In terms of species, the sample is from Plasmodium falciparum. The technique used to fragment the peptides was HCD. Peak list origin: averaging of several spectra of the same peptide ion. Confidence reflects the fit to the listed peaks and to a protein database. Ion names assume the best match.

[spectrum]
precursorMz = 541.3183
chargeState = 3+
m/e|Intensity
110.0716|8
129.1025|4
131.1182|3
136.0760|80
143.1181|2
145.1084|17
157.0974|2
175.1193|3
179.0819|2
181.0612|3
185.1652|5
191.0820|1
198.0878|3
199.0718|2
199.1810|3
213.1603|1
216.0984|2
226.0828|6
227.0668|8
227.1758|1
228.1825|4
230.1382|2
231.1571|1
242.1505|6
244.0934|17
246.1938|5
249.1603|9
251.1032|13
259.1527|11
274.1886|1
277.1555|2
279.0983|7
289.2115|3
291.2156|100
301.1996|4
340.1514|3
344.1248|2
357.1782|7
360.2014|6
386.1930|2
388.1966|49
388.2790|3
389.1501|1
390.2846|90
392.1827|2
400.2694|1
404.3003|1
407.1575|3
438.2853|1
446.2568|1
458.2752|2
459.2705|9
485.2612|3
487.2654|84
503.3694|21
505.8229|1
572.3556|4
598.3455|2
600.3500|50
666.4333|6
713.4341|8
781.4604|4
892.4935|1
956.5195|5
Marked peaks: {"291.22": "y1", "390.28": "y2", "503.37": "y3", "666.43": "y4", "781.46": "y5", "259.15": "b1", "388.20": "b2", "487.27": "b3", "600.35": "b4", "713.43": "b5", "956.52": "b7", "274.19": "y1-17", "892.49": "y6-17", "446.26": "y6-18^2", "231.16": "a1", "360.20": "a2", "459.27": "a3", "572.36": "a4", "185.17": "int(VI-28)", "199.18": "int(II-28)", "213.16": "int(VI)", "216.10": "int(QD-28)", "227.18": "int(II)", "242.15": "int(IQ)", "244.09": "int(QD)", "249.16": "int(YI-28)", "251.10": "int(DY-28)", "277.16": "int(YI)", "279.10": "int(DY)", "357.18": "int(IQD)", "392.18": "int(DYI)", "407.16": "int(QDY)", "136.08": "Imm-Y", "145.11": "cleaved tag"}
Peptide matches:
- (itraq4)-NEVIIQDYIVK(itraq4): confident, 99%
Molecular formula: C69[13C]6H124N16[15N]2O21
Monoisotopic mass: 1620.9330 Da
Intensity explained: 88%
Backbone bonds with an ion: 10 of 10
Residues whose order the peaks leave open: none